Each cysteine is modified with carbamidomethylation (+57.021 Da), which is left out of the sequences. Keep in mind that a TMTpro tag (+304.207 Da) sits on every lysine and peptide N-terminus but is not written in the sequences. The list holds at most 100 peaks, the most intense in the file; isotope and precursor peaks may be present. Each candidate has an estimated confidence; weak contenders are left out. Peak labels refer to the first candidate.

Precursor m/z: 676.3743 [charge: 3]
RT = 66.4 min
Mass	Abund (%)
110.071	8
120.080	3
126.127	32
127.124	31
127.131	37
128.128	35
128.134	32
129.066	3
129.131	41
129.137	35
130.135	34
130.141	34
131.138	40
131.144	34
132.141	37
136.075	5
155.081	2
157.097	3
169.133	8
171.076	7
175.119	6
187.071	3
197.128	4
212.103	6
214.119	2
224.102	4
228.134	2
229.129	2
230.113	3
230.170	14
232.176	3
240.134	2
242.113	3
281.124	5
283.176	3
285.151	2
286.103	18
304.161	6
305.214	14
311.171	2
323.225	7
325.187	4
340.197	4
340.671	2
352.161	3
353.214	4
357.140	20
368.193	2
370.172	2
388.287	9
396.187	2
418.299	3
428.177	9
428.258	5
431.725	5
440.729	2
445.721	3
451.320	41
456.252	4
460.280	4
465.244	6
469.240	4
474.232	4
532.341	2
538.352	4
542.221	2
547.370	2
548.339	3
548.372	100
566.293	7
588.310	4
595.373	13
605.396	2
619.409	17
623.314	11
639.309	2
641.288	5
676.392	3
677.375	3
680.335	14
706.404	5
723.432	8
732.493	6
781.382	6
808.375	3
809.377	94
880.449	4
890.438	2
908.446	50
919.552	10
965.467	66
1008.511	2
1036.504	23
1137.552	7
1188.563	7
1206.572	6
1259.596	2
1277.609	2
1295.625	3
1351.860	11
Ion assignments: 126.127 reporter; 127.124 reporter; 127.131 reporter; 128.128 reporter; 128.134 reporter; 129.066 int(GA); 129.131 reporter; 129.137 reporter; 130.135 reporter; 130.141 reporter; 131.138 reporter; 131.144 reporter; 132.141 reporter; 157.097 int(VG); 187.071 int(GE); 212.103 int(GAT-H2O); 228.134 int(VGA); 230.113 int(GAT); 305.214 cleaved tag; 451.320 y(1); 465.244 b(1); 548.372 y(2); 566.293 b(2); 619.409 y(3); 623.314 b(3); 680.335 b(4); 732.493 y(4); 781.382 a(5); 809.377 b(5); 880.449 a(6); 890.438 b(6)-H2O; 908.446 b(6); 965.467 b(7); 1008.511 a(8); 1036.504 b(8); 1137.552 b(9); 1206.572 b(10)-H2O; 1277.609 b(11)-H2O; 1295.625 b(11)
Match: CTGGEVGATSALAPK, near certain, 99%
Molecular formula: C74[13C]14H149N19[15N]4O28S
Calculated mass: 2026.1014 Da
Bond coverage: 13 of 14
Protein match: Large ribosomal subunit protein uL11 (Rpl12, P35979)
Location: 17-31
Species: Mus musculus
Precursor neutral mass: 2026.101 Da

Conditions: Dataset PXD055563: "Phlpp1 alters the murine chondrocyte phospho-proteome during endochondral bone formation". The sample was prepared from Mus musculus. Enzyme: trypsin. The measurements were made on Orbitrap Fusion Lumos.